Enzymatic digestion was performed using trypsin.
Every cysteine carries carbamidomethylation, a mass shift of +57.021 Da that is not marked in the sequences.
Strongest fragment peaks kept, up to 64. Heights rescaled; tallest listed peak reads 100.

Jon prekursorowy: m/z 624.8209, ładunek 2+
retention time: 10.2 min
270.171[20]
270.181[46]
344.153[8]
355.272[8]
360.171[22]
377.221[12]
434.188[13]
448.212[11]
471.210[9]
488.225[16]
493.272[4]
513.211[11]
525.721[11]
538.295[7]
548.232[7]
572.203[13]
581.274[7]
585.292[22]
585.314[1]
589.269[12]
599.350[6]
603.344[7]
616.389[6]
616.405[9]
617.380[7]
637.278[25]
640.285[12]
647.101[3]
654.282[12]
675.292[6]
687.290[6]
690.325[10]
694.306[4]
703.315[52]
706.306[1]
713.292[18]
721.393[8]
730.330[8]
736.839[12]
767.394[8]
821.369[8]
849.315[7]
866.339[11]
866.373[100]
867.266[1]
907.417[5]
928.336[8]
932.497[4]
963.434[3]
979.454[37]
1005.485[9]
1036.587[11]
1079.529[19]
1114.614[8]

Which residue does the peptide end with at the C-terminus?
Histidine, H.

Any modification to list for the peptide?
Nope.

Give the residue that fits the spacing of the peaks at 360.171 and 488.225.
The match is glutamine (Q): gap 128.054, residue mass 128.059.

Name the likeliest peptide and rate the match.
AVVIYGGTQFGH (high)

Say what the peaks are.
y8 (866.373), y7 (703.315), b3 (270.181), y9 (979.454), y3 (360.171), y4 (488.225), y5 (589.269), GGTQ internal (344.153), b6 (603.344)

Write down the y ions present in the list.
y3, y4, y5, y7, y8 and y9.

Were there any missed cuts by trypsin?
None.

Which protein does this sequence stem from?
ATP-dependent RNA helicase DDX4 (Ddx4, Q61496), residues 369 to 380.